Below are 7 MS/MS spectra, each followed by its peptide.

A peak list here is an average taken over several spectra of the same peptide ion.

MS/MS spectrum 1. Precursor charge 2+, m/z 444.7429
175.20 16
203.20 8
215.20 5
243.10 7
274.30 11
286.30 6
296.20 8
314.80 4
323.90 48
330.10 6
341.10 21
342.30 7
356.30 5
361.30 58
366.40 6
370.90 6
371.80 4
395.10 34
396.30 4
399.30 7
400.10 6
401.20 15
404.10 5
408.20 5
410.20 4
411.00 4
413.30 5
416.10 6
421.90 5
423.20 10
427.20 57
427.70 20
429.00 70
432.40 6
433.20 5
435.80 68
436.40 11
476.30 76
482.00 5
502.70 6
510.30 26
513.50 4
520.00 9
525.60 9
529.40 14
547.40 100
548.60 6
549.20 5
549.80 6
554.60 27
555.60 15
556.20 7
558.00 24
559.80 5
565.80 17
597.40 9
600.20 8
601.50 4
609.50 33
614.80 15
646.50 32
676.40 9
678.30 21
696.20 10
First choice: ELVADSVR
Estimated probability: 0.99
Annotation: y5 547.40 | y4 476.30 | p-H2O 2+ 435.80 | y3 361.30 | y6 2+ 323.90 | y6 646.50 | b5-H2O 510.30 | y1 175.20 | y2 274.30 | b6-H2O 597.40 | b3 342.30 | y5 isotope 548.60 | a2 215.20 | b4 413.30

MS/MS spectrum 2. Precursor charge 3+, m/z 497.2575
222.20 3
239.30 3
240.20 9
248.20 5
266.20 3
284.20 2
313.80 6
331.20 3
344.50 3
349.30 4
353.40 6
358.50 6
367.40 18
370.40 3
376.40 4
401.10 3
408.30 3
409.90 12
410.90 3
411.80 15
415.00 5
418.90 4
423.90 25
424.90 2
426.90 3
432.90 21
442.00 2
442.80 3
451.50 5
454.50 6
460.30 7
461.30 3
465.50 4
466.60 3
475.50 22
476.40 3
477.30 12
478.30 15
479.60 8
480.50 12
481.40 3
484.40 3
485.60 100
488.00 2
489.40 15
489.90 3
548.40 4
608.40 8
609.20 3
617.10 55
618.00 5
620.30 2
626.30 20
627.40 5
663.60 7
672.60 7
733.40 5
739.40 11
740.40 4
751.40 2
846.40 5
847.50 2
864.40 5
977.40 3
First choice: EKHNELLMPNHK
Estimated probability: 0.99
Annotation: y10 2+ 617.10 | b7-H2O 2+ 423.90 | b7 2+ 432.90 | y5 626.30 | b6-H2O 2+ or a3 367.40 | b8-H2O 2+ 489.40 | y10 3+ 411.80 | y4-NH3 478.30 | y4-H2O 477.30 | y6 739.40 | b2-H2O 240.20 | y5 isotope 627.40 | b7 864.40 | y9 2+ 548.40 | y6 isotope 740.40 | y7 2+ 426.90 | y2 284.20 | b5-H2O 620.30 | b6 751.40

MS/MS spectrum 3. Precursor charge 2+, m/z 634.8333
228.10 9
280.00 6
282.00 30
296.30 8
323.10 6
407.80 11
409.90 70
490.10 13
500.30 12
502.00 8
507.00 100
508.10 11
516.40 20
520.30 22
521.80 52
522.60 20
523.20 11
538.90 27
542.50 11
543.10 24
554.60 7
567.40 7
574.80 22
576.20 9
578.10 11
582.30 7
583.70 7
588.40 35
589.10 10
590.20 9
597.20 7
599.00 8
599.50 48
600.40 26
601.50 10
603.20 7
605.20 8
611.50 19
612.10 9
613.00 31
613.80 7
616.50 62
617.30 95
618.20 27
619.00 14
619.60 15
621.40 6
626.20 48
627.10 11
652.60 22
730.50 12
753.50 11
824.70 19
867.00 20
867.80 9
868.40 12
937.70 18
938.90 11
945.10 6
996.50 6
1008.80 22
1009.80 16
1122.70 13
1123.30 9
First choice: GGASEHITALANK
Estimated probability: 0.99
Annotation: y6 617.30 | p-H2O 2+ 626.20 | y6 isotope 618.20 | b7 652.60 | b11 1008.80 | y5 516.40 | b9 824.70 | b10 937.70 | b11 isotope 1009.80 | b12 1122.70 | y7 730.50 | b8 753.50 | y11 2+ 578.10 | y10 2+ 542.50

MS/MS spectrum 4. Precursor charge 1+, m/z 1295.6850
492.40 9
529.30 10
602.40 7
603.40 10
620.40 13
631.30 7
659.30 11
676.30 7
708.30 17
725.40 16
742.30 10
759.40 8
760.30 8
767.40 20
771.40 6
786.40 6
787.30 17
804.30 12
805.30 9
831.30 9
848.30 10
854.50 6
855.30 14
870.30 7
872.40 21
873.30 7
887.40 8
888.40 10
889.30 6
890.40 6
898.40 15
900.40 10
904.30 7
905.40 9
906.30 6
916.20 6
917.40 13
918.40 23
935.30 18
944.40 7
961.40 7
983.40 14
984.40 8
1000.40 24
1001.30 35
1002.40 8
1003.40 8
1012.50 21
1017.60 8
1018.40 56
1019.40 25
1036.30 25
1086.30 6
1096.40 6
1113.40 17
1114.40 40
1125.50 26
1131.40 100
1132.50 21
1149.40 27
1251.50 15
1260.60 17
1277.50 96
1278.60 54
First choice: GILNMFQMTIK
Estimated probability: 0.99
Annotation: b10-H2O 1131.40 | p-H2O 1277.50 | b9-H2O 1018.40 | b10 1149.40 | y9 1125.50 | b9-H2O isotope 1019.40 | b9 1036.30 | b10-H2O isotope 1132.50 | y8 1012.50 | y6 767.40 | b8 935.30 | y7 898.40 | b8-H2O 917.40 | y5 620.40 | b7 804.30 | b5 529.30 | b7-H2O 786.40

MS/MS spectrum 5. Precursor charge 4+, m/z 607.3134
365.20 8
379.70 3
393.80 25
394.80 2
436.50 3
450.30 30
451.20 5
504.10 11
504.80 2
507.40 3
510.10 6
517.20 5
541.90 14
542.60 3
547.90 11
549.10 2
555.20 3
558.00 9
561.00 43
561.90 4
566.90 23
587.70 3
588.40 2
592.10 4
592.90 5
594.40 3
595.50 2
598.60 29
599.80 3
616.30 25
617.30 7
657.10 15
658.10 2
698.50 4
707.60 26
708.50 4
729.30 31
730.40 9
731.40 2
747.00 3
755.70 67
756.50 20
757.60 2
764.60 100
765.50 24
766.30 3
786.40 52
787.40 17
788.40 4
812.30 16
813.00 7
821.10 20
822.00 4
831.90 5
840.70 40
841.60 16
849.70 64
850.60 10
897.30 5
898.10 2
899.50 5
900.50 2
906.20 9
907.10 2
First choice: HMTFVIGINTNMIQAGLEAHTK
Estimated probability: 0.90
Annotation: y14 2+ 764.60 | y7 or y14-H2O 2+ 755.70 | y16 2+ 849.70 | b7 786.40 | b6 729.30 | b8 2+ 450.30 | y13 2+ 707.60 | b5 616.30 | b7 2+ 393.80 | y16 3+ 566.90 | y15 2+ 821.10 | b7 isotope 787.40 | y12 2+ 657.10 | y15 3+ 547.90 | b10 2+ 558.00 | b6 isotope 730.40 | y17 2+ 906.20 | b6 2+ 365.20 | b5 isotope 617.30 | b4 517.20 | b8 899.50 | b8 isotope 900.50

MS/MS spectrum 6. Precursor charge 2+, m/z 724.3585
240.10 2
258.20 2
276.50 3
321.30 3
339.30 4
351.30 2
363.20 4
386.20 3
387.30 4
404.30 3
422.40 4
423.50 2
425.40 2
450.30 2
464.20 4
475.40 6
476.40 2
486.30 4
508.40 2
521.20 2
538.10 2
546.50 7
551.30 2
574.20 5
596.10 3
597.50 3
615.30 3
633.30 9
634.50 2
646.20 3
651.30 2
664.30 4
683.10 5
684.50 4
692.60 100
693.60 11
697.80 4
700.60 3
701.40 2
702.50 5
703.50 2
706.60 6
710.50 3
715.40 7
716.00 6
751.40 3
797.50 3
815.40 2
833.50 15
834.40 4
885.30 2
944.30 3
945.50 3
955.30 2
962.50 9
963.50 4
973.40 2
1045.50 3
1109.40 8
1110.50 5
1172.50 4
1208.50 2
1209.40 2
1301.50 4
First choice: Q(pyro)KVM(ox)ELSSAAQEK
Estimated probability: 0.99
Annotation: y8 833.50 | y6 633.30 | y9 962.50 | y10 1109.40 | p-H2O 2+ 715.40 | y4 475.40 | y10 isotope 1110.50 | y7-H2O 702.50 | b3 339.30 | b12 1301.50 | b11 1172.50 | y8 isotope 834.40 | y9 isotope 963.50 | b4 486.30 | y3-NH3 387.30 | b6-H2O 710.50 | y3-H2O 386.20 | b3-H2O 321.30 | y3 404.30 | b7-H2O 797.50 | y2-H2O 258.20 | y7-H2O isotope 703.50 | y11 1208.50 | y11 isotope 1209.40 | y4 isotope 476.40

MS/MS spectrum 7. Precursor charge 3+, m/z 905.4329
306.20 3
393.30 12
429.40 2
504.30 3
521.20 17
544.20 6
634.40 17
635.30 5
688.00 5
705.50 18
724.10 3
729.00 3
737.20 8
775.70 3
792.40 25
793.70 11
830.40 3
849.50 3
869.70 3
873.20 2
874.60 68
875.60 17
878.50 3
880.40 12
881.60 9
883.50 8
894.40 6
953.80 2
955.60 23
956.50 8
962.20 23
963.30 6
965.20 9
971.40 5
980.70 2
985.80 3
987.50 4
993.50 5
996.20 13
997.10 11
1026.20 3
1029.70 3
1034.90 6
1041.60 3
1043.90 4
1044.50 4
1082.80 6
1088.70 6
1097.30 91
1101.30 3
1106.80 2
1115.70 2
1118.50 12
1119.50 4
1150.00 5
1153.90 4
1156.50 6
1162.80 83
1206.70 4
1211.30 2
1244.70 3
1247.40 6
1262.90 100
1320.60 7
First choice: VPSLM(ox)DSQLYLGFEYYSAIQSMR
Estimated probability: 0.99
Annotation: b19 2+ 1097.30 | b8 874.60 | y7 792.40 | b16 2+ 962.20 | y8 955.60 | y6 705.50 | b8 isotope 875.60 | y5 634.40 | y4 521.20 | b15 2+ 880.40 | y3 393.30 | y9 1118.50 | y8 isotope 956.50 | b12 1320.60 | b5 544.20 | y5 isotope 635.30 | y9 isotope 1119.50 | b9 987.50 | y2 306.20 | y4-NH3 504.30

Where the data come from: Derived from Gallus gallus. Fragmentation | CID. Fragment masses are of low resolution, good to about 0.5 m/z.